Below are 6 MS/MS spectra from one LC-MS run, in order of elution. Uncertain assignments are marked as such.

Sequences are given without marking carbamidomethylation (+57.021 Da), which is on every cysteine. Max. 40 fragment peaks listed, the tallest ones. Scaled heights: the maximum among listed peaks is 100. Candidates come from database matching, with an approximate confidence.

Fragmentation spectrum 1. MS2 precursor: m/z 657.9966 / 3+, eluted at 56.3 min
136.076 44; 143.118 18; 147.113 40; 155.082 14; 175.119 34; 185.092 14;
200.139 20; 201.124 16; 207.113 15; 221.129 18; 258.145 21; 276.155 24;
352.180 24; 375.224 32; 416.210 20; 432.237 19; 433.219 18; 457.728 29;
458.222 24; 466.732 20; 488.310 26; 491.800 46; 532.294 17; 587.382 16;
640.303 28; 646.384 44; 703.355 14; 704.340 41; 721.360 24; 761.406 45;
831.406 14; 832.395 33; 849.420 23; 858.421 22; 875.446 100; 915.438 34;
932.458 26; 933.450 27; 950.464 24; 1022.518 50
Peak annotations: y1 = 147.113, y2 = 276.155, y3 = 375.224, y4 = 488.310, y6 = 646.384, y7 = 761.406, y8 = 875.446, y9 = 1022.518, b7 = 721.360, b8 = 849.420, b9 = 950.464, y2-H2O = 258.145, y8-NH3 = 858.421, b4-H2O = 432.237, b4-NH3 = 433.219, b5-NH3 = 532.294, b7-H2O = 703.355, b7-NH3 = 704.340, b7-H2O(2+) = 352.180, b8-H2O = 831.406, b8-NH3 = 832.395, b8-H2O(2+) = 416.210, b9-H2O = 932.458, b9-NH3 = 933.450, b9-H2O(2+) = 466.732
Interpretation: QAIHVGN[Deamidated]QTFNDGTIVEK
Chance of being right: 0.85
Other candidates: Q[Deamidated]AIHVGNQTFNDGTIVEK, probability 0.15
Localization is not certain.
Calculated monoisotopic mass: 1970.9698 Da
Protein: Probable serine carboxypeptidase CPVL (CPVL, Q9H3G5)
Species: Homo sapiens
Observed mass: 1970.968 Da

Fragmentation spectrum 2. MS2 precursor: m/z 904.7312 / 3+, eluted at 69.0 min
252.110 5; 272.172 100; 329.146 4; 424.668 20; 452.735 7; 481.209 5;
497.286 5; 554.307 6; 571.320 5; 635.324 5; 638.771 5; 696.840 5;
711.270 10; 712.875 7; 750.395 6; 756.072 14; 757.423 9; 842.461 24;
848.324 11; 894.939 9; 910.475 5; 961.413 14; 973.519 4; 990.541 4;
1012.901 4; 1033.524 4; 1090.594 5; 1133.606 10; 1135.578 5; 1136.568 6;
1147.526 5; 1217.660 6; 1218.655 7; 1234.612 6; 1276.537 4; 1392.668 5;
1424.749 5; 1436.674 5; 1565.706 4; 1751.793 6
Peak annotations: y2 = 272.172, y5 = 571.320, y7 = 757.423, y9 = 1033.524, y11 = 1234.612, y13 = 1436.674, y14 = 1565.706, y15 = 1751.793, b2 = 252.110, b6 = 711.270, b7 = 848.324, b7(2+) = 424.668, b8 = 961.413, b8(2+) = 481.209, b10 = 1276.537, b10(2+) = 638.771, b17-H2O(2+) = 1012.901
Interpretation: HNN[Deamidated]DTQHIWESDSNEFSVIADPR
Chance of being right: 0.55
Other candidates: HNNDTQ[Deamidated]HIWESDSNEFSVIADPR, probability 0.40
Localization is not certain.
Protein: Endoplasmin (HSP90B1, P14625)
Species: Homo sapiens
Observed mass: 2711.172 Da

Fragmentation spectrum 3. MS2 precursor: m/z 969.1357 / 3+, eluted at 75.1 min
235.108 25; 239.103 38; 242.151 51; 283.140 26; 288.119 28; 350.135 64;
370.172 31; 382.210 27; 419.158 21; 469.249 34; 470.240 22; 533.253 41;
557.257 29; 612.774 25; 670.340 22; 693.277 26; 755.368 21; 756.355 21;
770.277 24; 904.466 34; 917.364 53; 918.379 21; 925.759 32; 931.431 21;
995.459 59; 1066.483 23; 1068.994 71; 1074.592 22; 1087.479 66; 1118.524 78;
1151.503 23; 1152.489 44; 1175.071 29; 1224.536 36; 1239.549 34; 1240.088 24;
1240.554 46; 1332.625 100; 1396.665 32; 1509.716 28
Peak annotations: y4 = 533.253, y5 = 693.277, y7 = 917.364, y9 = 1087.479, y10 = 1224.536, y10(2+) = 612.774, y13 = 1509.716, y17(2+) = 995.459, y18(2+) = 1068.994, y19(2+) = 1118.524, y20(2+) = 1175.071, y23(2+) = 1332.625, y24(3+) = 931.431, b2 = 242.151, b5 = 557.257, b6 = 670.340, b12 = 1396.665, b13(2+) = 755.368
Interpretation: IQGEEIVFHDLN[Deamidated]LTAHGISHCPTCR
Chance of being right: 0.90
Other candidates: nothing close
Calculated monoisotopic mass: 2904.3647 Da
Protein: Basement membrane-specific heparan sulfate proteoglycan core protein (HSPG2, P98160)
Species: Homo sapiens
Observed mass: 2904.385 Da

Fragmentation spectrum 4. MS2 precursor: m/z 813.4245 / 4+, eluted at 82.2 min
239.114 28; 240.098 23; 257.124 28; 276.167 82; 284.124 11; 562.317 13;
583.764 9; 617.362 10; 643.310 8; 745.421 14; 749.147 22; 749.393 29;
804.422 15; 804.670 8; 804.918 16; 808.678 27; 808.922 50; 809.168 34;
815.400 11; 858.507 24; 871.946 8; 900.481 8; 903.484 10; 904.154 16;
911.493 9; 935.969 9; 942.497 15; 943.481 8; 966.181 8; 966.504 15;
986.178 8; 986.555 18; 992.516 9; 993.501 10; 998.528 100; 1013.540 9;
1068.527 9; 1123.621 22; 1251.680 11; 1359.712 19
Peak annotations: y2 = 276.167, y5 = 617.362, y6 = 745.421, y7 = 858.507, y8 = 986.555, y9 = 1123.621, y9(2+) = 562.317, y10 = 1251.680, y13(2+) = 804.422, y15(2+) = 911.493, y24(3+) = 904.154, y25(3+) = 942.497, y26(3+) = 966.181, y27(3+) = 998.528, y27(4+) = 749.147, b2 = 257.124, b2-H2O = 239.114, b2-NH3 = 240.098, prec-H2O(4+) = 808.678, prec-NH3(4+) = 808.922, internal-PAD = 284.124, y27(4+) isotope = 749.393, y13(2+) isotope = 804.918, prec-NH3(4+) isotope = 809.168
Interpretation: QQPADAAARPGVHETLNEIQHQLQLLDTR as its M+1 isotope
Chance of being right: 0.90
Other candidates: nothing close
Calculated monoisotopic mass: 3248.6650 Da
Protein: EMILIN-1 (EMILIN1, Q9Y6C2)
Species: Homo sapiens
Observed mass: 3249.669 Da (M+1 peak)

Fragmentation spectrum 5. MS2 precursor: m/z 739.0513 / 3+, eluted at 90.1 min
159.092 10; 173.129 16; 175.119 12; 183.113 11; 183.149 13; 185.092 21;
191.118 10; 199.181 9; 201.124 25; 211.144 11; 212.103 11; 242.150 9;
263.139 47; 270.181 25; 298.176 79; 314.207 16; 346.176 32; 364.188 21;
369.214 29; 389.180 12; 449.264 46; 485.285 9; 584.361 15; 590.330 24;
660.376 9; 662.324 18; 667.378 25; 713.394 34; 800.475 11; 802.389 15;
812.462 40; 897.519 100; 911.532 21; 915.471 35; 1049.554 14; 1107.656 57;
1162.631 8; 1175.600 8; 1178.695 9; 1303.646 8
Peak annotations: y1 = 175.119, y4 = 485.285, y6 = 713.394, y7 = 812.462, y8 = 911.532, b7 = 802.389, b8 = 915.471, b10 = 1175.600, b11 = 1303.646, a2 = 191.118, internal-PYQ = 389.180
Interpretation: AFLDFHALPYQVVEVNPVR as its M+1 isotope
Chance of being right: 0.75
Other candidates: AFLDFHALPYQ[Deamidated]VVEVNPVR, probability 0.15
The 1 Da shift has two readings: isotope or deamidation.
Protein: Prostaglandin E synthase 2 (PTGES2, Q9H7Z7)
Species: Homo sapiens
Observed mass: 2214.132 Da (M+1 peak)

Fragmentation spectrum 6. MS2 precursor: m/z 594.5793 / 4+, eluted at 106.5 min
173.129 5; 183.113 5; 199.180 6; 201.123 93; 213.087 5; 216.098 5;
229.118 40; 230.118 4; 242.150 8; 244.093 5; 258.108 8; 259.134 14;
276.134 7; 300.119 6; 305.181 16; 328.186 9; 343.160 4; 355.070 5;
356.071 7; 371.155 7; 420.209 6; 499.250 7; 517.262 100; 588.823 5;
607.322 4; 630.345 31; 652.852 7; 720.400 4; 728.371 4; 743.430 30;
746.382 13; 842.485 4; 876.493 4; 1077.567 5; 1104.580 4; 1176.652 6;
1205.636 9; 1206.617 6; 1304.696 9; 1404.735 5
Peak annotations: y3 = 305.181, y4 = 420.209, y5 = 517.262, y5(2+) = 259.134, y6 = 630.345, y7 = 743.430, b2 = 229.118, b3 = 328.186, b11(2+) = 588.823, b13 = 1404.735, y5-H2O = 499.250, a2 = 201.123, internal-PD = 213.087, internal-TN = 216.098, internal-DQ = 244.093, internal-PDS = 300.119, internal-DQV = 343.160, internal-PDSA = 371.155
Interpretation: DIVTNNGVIHLIDQVLIPDSAK as its M+1 isotope
Chance of being right: 0.85
Other candidates: something unlisted, probability 0.15
Calculated monoisotopic mass: 2373.2904 Da
Protein: Periostin (POSTN, Q15063)
Species: Homo sapiens
Observed mass: 2374.288 Da (M+1 peak)

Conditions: Sample species: Homo sapiens. The sample: material: lung tissue; clinical group: adjacent non-malignant lung tissue; method: nanoLC-MS/MS, Q Exactive Plus, data-dependent, label-free. The enzyme used for digestion was trypsin. Fragmented using HCD.